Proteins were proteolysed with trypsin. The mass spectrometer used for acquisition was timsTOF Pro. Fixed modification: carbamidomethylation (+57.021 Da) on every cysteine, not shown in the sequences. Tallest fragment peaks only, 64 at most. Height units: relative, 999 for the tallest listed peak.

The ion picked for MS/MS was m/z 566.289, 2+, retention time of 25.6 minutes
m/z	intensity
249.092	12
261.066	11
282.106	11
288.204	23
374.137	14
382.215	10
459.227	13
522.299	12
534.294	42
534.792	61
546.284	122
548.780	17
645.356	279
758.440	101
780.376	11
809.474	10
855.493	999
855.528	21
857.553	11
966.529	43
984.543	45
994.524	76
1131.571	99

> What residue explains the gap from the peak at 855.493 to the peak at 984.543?
Observed difference: 129.050. Matching residue: glutamate (E). Residue mass: 129.043.

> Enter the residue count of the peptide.
The peptide is 9 residues long.

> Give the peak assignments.
y2 +LR	288.20
y4 +EE	546.28
y5 +V	645.36
y6 +I	758.44
y7 +P	855.49
y8 +E	984.54
b3 +M[Oxidation]EP	374.14
y8-H2O	966.53
b7-CH4SO	780.38
a2	249.09
parent-CH4SO^2	534.29
parent	1131.57

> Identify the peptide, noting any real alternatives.
M[Oxidation]EPIVEELR - confident

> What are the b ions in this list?
b3.

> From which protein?
Apolipoprotein A-I-1 (O57523, Oncorhynchus mykiss), residues 161 to 169; the same sequence is also encoded elsewhere (other genes: 1).

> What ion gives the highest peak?
m/z 855.493 is identified as y7, representing the last 7 residues (PIVEELR), charge 1+.